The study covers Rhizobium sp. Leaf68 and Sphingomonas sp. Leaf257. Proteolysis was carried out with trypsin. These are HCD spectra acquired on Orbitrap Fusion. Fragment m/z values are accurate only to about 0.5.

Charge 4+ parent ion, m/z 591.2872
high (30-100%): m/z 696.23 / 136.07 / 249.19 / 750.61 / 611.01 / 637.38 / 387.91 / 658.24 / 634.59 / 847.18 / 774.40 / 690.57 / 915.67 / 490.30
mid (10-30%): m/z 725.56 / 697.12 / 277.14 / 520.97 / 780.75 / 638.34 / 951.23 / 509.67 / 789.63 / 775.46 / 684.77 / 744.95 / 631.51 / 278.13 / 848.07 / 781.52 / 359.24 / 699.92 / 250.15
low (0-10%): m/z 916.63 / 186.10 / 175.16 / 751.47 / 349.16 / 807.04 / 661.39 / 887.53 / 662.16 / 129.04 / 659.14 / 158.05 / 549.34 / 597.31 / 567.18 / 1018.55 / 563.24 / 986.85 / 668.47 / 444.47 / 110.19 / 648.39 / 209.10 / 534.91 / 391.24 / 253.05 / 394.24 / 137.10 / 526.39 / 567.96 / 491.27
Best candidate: LYNAAHDQGMKDMLHFMIAR, confident
Mods: none | Elemental formula: C103H160N30O28S3 | Precursor error: +0.7 ppm | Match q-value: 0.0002 | Order taken from the database: G9-M10, K11-D12, I18-A19
Fragment assignments: 175.16 = y1+, 359.24 = y3+, 490.30 = y4+, 637.38 = y5+, 774.40 = y6+, 387.91 = y6++, 887.53 = y7+, 1018.55 = y8+, 631.51 = y10++, 725.56 = y12++, 789.63 = y13++, 847.18 = y14++, 915.67 = y15++, 611.01 = y15+++, 951.23 = y16++, 634.59 = y16+++, 658.24 = y17+++, 696.23 = y18+++, 750.61 = y19+++, 277.14 = b2+, 391.24 = b3+, 158.05 = y1-NH3+, 249.19 = a2+, 110.19 = H immonium, 136.07 = Y immonium, 491.27 = y4+ M+1, 638.34 = y5+ M+1, 775.46 = y6+ M+1